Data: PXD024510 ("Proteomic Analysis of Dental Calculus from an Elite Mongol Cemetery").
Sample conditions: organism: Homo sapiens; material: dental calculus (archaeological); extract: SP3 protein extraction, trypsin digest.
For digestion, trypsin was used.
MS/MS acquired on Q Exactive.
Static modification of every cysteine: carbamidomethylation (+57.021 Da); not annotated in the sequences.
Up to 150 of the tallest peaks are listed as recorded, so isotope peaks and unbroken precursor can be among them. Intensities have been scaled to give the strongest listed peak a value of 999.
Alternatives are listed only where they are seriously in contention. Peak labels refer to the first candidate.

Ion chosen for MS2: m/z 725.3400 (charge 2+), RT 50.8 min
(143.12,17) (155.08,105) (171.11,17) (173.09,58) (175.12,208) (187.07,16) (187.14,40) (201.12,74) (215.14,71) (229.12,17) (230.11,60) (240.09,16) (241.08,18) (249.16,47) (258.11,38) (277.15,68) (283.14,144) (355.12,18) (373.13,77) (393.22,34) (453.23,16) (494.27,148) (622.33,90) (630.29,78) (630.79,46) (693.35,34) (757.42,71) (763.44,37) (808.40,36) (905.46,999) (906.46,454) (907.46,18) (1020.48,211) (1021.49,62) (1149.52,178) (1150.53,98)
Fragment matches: 175.12: y1; 393.22: y3; 494.27: y4; 622.33: y5; 808.40: y6; 905.46: y7; 453.23: y7++; 1020.48: y8; 1149.52: y9; 173.09: b2; 630.29: y10-H2O++; 155.08: b2-H2O; 283.14: b3-H2O; 230.11: int. TQ; 240.09: int. QE-H2O; 258.11: int. QE; 355.12: int. QED-H2O; 373.13: int. QED; 630.79: y10-H2O++ iso1; 906.46: y7 iso1; 907.46: y7 iso2; 1021.49: y8 iso1; 1150.53: y9 iso1
Best candidate: ATQEDPWQTFAR
Confidence: high, 99%
Other contenders: none found
PTMs: none
Calculated monoisotopic mass: 1448.6684 Da
Intensity explained: 86%
Cleavages seen: 9 of 11
Stretches of unproven order: A1-T2, F10-A11